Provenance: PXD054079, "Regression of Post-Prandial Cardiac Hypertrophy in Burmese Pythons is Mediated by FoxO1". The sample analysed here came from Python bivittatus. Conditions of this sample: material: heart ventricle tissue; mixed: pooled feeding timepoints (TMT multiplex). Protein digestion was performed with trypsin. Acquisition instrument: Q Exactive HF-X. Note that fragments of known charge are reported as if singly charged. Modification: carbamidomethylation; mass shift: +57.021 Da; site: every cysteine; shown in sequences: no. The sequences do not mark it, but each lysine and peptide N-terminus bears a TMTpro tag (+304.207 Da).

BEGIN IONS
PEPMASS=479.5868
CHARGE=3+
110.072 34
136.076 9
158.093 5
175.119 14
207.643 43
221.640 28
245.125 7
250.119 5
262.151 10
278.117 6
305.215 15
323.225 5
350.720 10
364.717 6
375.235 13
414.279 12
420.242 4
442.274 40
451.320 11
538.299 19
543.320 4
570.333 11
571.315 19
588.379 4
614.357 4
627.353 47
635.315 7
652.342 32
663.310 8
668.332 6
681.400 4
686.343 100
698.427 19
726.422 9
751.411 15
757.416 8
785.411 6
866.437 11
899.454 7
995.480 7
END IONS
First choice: HEDVNYLSR, probability 0.99
Mods: only the fixed ones
Molecular formula: C56[13C]7H98N16[15N]2O20
Calculated monoisotopic mass: 1435.7380 Da
Intensity explained: 70%
Cleavages seen: 8 of 8
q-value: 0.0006
Protein: Peroxisomal acyl-coenzyme A oxidase 1-like isoform X1 (LOC103048183, A0A9F2R626)
Protein positions: 51-59
Order not shown by the fragments: none
Fragment matches:
m/z 686.343: b3
m/z 442.274: b1
m/z 110.072: imm. H
m/z 652.342: y5
m/z 221.640: b1++
m/z 538.299: y4
m/z 571.315: b2
m/z 305.215: intact tag
m/z 751.411: y6
m/z 175.119: y1
m/z 375.235: y3
m/z 414.279: a1
m/z 866.437: y7
m/z 262.151: y2
m/z 136.076: imm. Y
m/z 757.416: a4
m/z 635.315: y5-NH3
m/z 899.454: b5
m/z 995.480: y8
m/z 245.125: y2-NH3
m/z 278.117: int NY
m/z 668.332: b3-H2O
m/z 785.411: b4
m/z 250.119: int NY-CO
m/z 158.093: y1-NH3
m/z 543.320: a2